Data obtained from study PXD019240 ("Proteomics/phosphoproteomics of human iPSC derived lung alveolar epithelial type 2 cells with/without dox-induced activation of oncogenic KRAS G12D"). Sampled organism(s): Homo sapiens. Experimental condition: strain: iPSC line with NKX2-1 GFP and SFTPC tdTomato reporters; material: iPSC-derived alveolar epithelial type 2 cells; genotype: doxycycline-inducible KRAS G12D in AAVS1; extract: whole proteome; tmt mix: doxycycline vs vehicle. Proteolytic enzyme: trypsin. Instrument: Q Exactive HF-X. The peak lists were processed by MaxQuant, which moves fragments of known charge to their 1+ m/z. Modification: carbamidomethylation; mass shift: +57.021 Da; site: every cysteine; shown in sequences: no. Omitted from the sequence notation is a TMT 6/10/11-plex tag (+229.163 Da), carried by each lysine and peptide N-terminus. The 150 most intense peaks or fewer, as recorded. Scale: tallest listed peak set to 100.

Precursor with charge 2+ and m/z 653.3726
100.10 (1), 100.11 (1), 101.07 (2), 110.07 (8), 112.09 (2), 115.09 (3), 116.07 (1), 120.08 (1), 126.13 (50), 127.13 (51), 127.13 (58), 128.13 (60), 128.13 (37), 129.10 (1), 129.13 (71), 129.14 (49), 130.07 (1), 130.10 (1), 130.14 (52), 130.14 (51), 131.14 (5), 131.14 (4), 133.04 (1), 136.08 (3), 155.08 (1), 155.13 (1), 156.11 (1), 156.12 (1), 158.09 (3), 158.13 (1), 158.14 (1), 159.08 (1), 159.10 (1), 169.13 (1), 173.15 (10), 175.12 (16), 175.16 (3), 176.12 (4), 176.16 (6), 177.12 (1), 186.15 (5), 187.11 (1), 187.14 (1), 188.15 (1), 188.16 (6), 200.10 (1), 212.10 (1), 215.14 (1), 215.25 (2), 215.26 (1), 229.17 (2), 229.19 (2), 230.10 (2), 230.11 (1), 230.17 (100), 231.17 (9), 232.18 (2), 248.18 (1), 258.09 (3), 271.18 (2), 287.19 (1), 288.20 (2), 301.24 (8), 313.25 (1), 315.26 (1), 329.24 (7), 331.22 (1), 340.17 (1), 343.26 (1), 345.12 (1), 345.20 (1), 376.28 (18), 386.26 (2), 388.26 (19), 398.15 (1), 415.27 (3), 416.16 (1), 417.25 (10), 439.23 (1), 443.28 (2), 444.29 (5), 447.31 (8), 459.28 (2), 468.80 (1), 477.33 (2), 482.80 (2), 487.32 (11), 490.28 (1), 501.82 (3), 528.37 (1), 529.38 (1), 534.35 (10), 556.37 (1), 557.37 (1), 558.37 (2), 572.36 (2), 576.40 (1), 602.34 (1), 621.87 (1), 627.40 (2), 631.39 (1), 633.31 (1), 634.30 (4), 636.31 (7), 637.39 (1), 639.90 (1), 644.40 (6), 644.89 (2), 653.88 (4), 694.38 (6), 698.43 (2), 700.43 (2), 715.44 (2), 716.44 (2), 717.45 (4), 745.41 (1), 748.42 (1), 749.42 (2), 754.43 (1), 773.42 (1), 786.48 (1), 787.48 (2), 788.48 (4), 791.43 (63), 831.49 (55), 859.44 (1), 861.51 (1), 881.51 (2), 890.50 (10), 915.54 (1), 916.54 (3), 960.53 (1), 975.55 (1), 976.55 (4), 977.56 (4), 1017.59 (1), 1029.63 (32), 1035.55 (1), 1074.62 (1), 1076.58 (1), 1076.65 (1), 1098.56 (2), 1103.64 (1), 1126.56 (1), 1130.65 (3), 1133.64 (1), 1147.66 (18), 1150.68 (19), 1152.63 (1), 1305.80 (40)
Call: WVPCSAK
Confidence: 98%
PTMs: only the fixed ones
Molecular formula: C54[13C]8H98N12[15N]2O14S
Monoisotopic mass: 1304.7317 Da
Precursor mass error: -0.8 ppm
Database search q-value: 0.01
Protein match: Dynein axonemal assembly factor 10 (DNAAF10, Q96MX6)
Position in protein: 26-32
Protein's organism: Homo sapiens
Observed mass: 1304.731 Da
Fragment matches: tag reporter (126.13) | tag reporter (127.13) | tag reporter (127.13) | tag reporter (128.13) | tag reporter (128.13) | tag reporter (129.13) | tag reporter (129.14) | tag reporter (130.14) | tag reporter (130.14) | tag reporter (131.14) | tag reporter (131.14) | imm(C(cam)) (133.04) | intact tag (230.17) | intact tag isotope (231.17) | intact tag 2nd isotope (232.18) | PCS internal (345.12) | y1 (376.28) | a1 (388.26) | PCSA internal (416.16) | y2 (447.31) | a2 (487.32) | y3 (534.35) | y4 (694.38) | y5-18 (773.42) | y5 (791.43) | b5 (859.44) | y6 (890.50)